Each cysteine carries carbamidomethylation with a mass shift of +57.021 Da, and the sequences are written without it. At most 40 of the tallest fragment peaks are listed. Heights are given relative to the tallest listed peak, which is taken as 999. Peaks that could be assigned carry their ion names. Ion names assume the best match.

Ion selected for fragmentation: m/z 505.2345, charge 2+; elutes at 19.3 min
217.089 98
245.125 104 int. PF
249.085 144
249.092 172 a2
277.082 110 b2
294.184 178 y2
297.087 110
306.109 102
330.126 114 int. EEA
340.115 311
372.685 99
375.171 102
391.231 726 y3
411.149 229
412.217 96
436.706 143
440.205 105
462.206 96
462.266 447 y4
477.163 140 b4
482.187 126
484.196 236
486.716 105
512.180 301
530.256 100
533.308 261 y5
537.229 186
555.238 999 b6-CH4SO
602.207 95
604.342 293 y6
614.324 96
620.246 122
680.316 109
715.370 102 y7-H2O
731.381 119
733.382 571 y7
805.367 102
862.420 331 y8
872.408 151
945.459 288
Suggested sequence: M(ox)EEAAAPFK - 99%
Formula: C44H68N10O15S | Calculated mass: 1008.4586 Da | Precursor error: -4.1 ppm | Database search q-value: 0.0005 | Neutral mass: 1008.454 Da

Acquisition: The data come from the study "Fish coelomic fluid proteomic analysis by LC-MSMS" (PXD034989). Proteins were cut into peptides with trypsin. Source instrument: timsTOF Pro.